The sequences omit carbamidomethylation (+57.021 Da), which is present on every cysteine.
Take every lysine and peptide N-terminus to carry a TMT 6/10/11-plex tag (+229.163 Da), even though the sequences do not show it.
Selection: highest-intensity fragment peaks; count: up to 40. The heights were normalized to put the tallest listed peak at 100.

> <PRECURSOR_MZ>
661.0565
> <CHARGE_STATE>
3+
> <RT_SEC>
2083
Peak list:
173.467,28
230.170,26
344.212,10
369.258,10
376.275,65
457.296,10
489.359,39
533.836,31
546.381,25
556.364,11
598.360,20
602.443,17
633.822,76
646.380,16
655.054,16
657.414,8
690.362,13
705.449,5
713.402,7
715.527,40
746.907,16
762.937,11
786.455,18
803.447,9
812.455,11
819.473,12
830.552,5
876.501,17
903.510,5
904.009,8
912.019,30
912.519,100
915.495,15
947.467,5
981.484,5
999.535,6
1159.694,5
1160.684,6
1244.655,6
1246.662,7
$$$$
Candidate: no reliable match

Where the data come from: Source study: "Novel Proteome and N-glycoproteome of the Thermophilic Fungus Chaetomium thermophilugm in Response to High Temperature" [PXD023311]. The sample was taken from Thermochaetoides thermophila. Sample conditions: strain: CGMCC 3.17990; material: mycelium; medium: CCM medium; time: 3 days growth; temperature: 30, 50 and 55 °C mixed in one TMT set; fraction: 2. The protein sample was treated with trypsin for digestion. For these measurements the instrument was Q Exactive Plus and fragmentation was done by HCD.